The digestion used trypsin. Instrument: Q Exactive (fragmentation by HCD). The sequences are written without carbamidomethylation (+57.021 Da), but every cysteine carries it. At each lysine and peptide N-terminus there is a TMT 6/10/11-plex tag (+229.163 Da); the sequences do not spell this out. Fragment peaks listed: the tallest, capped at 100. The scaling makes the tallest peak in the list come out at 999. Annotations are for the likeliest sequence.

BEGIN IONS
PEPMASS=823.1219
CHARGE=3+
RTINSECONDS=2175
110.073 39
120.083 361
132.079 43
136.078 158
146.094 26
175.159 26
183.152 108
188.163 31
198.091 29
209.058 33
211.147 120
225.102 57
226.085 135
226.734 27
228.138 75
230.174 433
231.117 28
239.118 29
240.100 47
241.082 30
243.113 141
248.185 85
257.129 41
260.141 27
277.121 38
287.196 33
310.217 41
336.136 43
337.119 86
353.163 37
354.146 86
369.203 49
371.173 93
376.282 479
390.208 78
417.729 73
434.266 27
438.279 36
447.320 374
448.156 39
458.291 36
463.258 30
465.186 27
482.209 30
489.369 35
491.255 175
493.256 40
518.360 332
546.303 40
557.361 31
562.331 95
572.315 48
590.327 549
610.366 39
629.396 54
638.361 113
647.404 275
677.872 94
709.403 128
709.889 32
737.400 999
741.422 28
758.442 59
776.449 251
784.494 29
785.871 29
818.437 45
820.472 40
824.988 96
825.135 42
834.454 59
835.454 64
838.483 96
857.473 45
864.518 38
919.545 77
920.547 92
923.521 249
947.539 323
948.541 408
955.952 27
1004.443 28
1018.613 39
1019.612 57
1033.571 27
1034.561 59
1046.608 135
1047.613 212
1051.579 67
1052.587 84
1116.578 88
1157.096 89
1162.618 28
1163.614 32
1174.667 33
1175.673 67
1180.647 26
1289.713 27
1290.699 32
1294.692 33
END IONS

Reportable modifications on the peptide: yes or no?
No.

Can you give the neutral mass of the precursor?
2466.344 Da = 3 × (m/z − 1.00728).

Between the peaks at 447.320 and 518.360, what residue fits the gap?
The spacing of 71.040 matches alanine (A), whose residue mass is 71.037.

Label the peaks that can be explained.
737.400 → b4
590.327 → b3
376.282 → y1
230.174 → intact tag
447.320 → y2
120.083 → imm(F)
518.360 → y3
947.539 → b6
647.404 → y4
776.449 → y5
923.521 → y6
491.255 → b2
243.113 → internal QN
1046.608 → b7
709.403 → a4
211.147 → internal PL
183.152 → internal PL-CO
562.331 → a3
371.173 → internal QNQ
1052.587 → y7 isotope
390.208 → b1
919.545 → a6
228.138 → internal VQ
1051.579 → y7
834.454 → b5
758.442 → y5-H2O
1034.561 → y7-NH3
629.396 → y4-H2O
572.315 → b3-H2O
857.473 → y13-NH3 2+
257.129 → internal QQ
310.217 → internal PLV
1018.613 → a7
277.121 → internal FE
438.279 → internal PLVQ
1174.667 → b8
1163.614 → y8-NH3 isotope
463.258 → a2
1162.618 → y8-NH3
1033.571 → y7-H2O

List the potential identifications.
CTVFPLVQNQQFEEAAK [0.99]